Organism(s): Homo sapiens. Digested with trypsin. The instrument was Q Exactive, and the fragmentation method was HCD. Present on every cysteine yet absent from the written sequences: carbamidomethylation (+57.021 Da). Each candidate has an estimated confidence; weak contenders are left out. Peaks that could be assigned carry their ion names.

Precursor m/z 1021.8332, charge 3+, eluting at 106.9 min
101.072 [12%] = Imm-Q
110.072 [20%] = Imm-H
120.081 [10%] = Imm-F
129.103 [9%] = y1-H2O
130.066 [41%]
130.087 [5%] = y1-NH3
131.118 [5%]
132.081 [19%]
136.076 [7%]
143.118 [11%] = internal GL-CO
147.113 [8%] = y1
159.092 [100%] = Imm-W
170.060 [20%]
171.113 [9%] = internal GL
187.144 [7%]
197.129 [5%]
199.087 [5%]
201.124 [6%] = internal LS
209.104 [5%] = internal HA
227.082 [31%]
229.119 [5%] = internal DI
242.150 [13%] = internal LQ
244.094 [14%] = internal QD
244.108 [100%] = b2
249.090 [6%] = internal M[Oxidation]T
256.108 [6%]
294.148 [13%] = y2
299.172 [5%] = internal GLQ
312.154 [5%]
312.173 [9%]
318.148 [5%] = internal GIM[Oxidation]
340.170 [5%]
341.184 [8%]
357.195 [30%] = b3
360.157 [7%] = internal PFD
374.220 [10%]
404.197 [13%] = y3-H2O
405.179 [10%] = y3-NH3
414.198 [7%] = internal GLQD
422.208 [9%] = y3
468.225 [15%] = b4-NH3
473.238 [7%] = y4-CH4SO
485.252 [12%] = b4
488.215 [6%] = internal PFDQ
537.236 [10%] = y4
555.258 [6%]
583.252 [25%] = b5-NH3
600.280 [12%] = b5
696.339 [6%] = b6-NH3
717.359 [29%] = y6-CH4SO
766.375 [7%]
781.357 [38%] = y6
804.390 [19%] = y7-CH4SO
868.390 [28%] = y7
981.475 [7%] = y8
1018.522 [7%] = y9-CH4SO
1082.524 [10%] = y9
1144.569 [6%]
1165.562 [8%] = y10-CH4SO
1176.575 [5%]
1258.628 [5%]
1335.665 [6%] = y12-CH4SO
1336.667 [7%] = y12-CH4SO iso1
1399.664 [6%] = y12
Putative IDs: {"WGLQDIDTIIDHASVGIM[Oxidation]TLSPFDQM[Oxidation]K": "99%"}
Calculated monoisotopic mass: 3062.4729 Da; Intensity explained: 77%; Cleavages seen: 13 of 26; Taxon: Homo sapiens; Precursor neutral mass: 3062.478 Da; Order not fixed by the main ion series: W1-G2, I6-V15, G16-M18, P22-F23